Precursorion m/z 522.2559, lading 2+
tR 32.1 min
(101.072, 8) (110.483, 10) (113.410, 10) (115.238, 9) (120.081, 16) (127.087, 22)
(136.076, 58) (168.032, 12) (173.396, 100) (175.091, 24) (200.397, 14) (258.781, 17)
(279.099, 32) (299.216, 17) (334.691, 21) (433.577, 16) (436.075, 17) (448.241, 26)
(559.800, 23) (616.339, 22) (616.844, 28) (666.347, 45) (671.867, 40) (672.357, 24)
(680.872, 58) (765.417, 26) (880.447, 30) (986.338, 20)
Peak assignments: 666.35 -> y6; 765.42 -> y7 +V; 880.45 -> y8 +D; 279.10 -> b2 +YD; 120.08 -> Imm-F; 136.08 -> Imm-Y
ID: YDVFDVTGK
Conf.: favoured
Measured neutral mass: 1042.497 Da

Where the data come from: Sample organism: Ferrimicrobium acidiphilum DSM 19497. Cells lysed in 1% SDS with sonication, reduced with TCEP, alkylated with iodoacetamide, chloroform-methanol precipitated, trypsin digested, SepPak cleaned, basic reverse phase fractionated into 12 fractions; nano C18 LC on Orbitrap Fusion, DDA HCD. The sample: run type: fraction series; strain: DSM 19497; material: cells; fraction: basic reverse phase fraction 08. The digest was prepared with trypsin. Spectra were recorded on Orbitrap Fusion using HCD fragmentation.